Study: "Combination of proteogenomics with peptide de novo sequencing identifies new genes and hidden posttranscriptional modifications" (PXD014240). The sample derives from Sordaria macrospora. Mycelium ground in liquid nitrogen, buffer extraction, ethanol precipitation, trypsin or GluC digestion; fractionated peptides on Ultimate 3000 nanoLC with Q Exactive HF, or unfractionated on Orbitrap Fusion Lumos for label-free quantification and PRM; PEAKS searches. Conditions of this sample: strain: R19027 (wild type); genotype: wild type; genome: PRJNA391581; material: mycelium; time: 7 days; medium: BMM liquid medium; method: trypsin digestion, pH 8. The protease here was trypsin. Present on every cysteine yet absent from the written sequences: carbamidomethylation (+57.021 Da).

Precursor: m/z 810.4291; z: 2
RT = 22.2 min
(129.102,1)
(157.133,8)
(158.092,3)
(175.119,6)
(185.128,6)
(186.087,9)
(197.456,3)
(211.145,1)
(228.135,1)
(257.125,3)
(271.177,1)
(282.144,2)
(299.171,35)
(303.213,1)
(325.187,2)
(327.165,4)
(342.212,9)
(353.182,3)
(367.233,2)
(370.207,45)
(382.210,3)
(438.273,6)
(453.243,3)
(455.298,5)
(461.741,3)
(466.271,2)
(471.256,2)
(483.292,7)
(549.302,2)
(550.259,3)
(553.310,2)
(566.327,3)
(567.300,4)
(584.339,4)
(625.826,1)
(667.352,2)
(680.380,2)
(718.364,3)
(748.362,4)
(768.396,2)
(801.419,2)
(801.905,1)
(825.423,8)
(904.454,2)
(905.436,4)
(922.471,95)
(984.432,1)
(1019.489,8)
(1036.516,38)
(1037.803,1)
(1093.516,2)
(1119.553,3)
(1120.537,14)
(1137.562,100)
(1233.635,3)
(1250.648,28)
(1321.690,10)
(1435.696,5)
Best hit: AINAPAPTSHITANNK (prob. 0.60); alternatively other (prob. 0.40)
Precursor neutral mass: 1618.844 Da
Fragment assignments: 129.10 y1-H2O | 157.13 a2 | 185.13 b2 | 271.18 a3 | 282.14 b3-NH3 | 299.17 b3 | 342.21 a4 | 353.18 b4-NH3 | 370.21 b4 | 625.83 y12++ | 718.36 y14++ | 801.42 parent-H2O++ | 1250.65 y12 | 1321.69 y13